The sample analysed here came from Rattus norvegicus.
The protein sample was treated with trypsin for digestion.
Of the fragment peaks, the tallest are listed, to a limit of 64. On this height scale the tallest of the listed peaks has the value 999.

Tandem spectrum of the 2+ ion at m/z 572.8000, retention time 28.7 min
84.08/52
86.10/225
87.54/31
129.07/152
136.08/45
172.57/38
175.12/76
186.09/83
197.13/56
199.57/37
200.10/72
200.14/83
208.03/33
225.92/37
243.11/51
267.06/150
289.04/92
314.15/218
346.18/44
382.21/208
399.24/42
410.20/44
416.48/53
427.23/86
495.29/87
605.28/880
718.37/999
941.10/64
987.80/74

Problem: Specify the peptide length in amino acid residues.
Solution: Length: 11 residues.

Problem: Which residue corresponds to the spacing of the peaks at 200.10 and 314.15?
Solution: The gap comes to 114.05. The residue that fits is asparagine (N), residue mass 114.04.

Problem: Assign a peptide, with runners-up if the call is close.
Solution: AGANIIGVNC(cam)R [99%]

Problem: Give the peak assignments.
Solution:
imm. L/I: 86.10
b2: 129.07
y1: 175.12
internal AN: 186.09
b3: 200.10
internal GAN: 243.11
b4: 314.15
a5: 399.24
b5-NH3: 410.20
b5: 427.23
y5: 605.28
y6: 718.37

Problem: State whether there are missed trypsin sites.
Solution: No missed sites.